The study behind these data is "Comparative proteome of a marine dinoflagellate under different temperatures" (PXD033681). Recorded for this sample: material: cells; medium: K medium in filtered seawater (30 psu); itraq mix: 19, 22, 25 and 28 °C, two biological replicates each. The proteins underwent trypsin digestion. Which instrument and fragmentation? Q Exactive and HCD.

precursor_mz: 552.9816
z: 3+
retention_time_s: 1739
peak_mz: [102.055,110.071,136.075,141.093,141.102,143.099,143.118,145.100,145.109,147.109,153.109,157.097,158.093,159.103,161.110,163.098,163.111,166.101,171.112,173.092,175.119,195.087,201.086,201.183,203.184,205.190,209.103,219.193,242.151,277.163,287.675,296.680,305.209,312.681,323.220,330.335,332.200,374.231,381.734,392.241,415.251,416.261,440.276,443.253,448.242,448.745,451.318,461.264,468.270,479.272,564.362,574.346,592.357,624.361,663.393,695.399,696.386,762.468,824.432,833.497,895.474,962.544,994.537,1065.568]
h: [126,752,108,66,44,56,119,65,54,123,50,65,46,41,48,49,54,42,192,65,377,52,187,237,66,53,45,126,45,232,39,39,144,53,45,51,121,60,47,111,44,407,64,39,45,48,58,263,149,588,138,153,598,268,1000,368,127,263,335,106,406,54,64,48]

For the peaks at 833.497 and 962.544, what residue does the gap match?
The gap is 129.047, which matches glutamate (E), residue mass 129.043.

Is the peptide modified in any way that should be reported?
The answer is yes: an iTRAQ 8-plex tag on the N-terminus.

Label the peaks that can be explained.
* 175.119 = y1 +R
* 416.261 = y4 +GLA
* 277.163 = y5^2 +H
* 624.361 = y6 +A
* 312.681 = y6^2
* 695.399 = y7 +A
* 824.432 = y8 +E
* 895.474 = y9 +A
* 448.242 = y9^2
* 994.537 = y10 +V
* 1065.568 = y11 +A
* 392.241 = b1 +[iTRAQ8plex]-S
* 479.272 = b2 +S
* 592.357 = b3 +I
* 663.393 = b4 +A
* 762.468 = b5 +V
* 833.497 = b6 +A
* 962.544 = b7 +E
* 158.093 = y1-NH3
* 461.264 = b2-H2O
* 574.346 = b3-H2O
* 564.362 = a3
* 143.118 = internal-AV-CO
* 171.112 = internal-AV
* 173.092 = internal-AE-CO
* 195.087 = internal-HG
* 201.086 = internal-AE
* 209.103 = internal-AH
* 242.151 = internal-AVA
* 102.055 = imm E
* 110.071 = imm H
* 305.209 = cleaved tag
* 448.745 = y9^2 iso1

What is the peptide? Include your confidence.
  [iTRAQ8plex]-SSIAVAEAAHGLAR, probability 99%